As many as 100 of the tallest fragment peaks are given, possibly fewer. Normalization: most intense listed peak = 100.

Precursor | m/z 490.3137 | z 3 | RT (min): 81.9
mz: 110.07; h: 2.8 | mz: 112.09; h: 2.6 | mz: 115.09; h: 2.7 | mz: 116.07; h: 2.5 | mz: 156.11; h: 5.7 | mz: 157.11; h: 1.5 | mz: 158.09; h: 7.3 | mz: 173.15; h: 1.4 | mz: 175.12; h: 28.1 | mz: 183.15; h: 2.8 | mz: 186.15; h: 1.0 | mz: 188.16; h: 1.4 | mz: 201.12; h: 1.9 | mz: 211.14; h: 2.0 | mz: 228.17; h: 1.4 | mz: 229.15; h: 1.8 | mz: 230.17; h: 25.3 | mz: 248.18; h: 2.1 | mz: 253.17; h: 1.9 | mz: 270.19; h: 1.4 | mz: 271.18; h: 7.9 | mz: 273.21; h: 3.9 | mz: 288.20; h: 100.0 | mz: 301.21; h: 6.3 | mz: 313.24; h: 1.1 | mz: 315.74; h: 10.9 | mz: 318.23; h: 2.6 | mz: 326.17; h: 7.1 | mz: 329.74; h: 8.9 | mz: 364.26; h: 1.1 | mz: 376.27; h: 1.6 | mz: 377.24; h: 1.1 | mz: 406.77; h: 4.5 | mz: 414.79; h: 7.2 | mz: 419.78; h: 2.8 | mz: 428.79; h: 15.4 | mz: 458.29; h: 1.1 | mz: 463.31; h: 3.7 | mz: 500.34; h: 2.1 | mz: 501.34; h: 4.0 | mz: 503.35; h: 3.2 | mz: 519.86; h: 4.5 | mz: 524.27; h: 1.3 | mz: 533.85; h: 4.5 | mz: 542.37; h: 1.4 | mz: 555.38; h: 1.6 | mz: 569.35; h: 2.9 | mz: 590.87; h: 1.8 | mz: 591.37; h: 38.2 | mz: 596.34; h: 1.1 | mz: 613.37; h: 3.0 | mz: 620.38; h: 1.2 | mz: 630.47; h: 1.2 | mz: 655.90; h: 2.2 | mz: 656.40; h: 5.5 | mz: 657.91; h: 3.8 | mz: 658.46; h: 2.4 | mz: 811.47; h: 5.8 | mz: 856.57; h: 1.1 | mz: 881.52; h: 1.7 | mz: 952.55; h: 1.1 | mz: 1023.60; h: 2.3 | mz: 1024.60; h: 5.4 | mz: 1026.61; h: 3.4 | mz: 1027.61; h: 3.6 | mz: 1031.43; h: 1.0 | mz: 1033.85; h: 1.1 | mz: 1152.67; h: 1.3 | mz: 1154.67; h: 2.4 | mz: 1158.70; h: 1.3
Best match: [TMT6plex]-AK[TMT6plex]PTPLDLR
Conf.: secure
PTMs: a TMT 6/10/11-plex tag on the N-terminus and a TMT 6/10/11-plex tag on K2
Elemental formula: C61[13C]8H119N15[15N]2O17
Calculated mass: 1467.9179 Da
Precursor error: +0.9 ppm
Matched intensity: 70%
Bond coverage: 6 of 8
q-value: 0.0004
Organism: Mus musculus
Precursor neutral mass: 1467.919 Da
Fragment matches: 288.20 -> y2, 591.37 -> b7(2+), 175.12 -> y1, 230.17 -> tag ion, 428.79 -> b4(2+), 329.74 -> b2(2+), 271.18 -> y2-NH3, 158.09 -> y1-NH3, 326.17 -> internal-PLD, 301.21 -> b1, 811.47 -> y7, 533.85 -> b6(2+), 273.21 -> a1, 613.37 -> y5, 183.15 -> internal-PL-CO, 419.78 -> b4-H2O(2+), 112.09 -> imm(R-NH3), 658.46 -> b2, 211.14 -> internal-PL, 157.11 -> y1-H2O, 270.19 -> y2-H2O, 524.27 -> internal-PTPLD, 630.47 -> a2, 856.57 -> b4, 596.34 -> y5-NH3

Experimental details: Organism(s): Mus musculus. Sample details: material: primary lung fibroblasts; tmt channels: control, hypoosmotic, hyperosmotic, low temperature, high temperature (duplicates) mixed in one run. The proteins underwent trypsin digestion. Peptides were fragmented with HCD and the spectra were recorded on Q Exactive.